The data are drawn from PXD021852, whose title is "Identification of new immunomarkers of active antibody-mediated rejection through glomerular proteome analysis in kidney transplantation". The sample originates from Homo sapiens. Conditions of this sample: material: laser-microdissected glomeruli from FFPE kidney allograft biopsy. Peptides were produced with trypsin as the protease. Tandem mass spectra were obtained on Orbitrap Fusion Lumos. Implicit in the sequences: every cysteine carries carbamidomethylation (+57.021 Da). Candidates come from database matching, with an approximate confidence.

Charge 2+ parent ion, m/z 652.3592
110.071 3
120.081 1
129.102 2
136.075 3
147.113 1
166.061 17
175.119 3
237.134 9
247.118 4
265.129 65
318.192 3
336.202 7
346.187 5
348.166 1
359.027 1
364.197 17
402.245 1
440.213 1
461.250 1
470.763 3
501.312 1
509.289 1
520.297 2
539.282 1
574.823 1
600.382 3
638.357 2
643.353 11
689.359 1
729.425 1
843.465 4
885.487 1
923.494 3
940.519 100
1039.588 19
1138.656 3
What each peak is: 175.119 = y1 +R, 402.245 = y3 +VQ, 501.312 = y4 +V, 600.382 = y5 +V, 729.425 = y6 +E, 843.465 = y7 +N, 940.519 = y8 +P, 470.763 = y8++, 1039.588 = y9 +V, 520.297 = y9++, 1138.656 = y10 +V, 166.061 = b1 +(fo)-H, 265.129 = b2 +V, 364.197 = b3 +V, 461.250 = b4 +P, 923.494 = y8-NH3, 247.118 = b2-H2O, 346.187 = b3-H2O, 237.134 = a2, 336.202 = a3, 643.353 = precursor-H2O++, 440.213 = int VPNE, 539.282 = int PNEVV, 110.071 = Imm-H
Leading candidate: (fo)-HVVPNEVVVQR - 0.85
Modified residues: formylation on the N-terminus
Chemical formula: C57H94N18O17
Mass error: -0.4 ppm
Matched intensity: 94%
Bond coverage: 9 of 10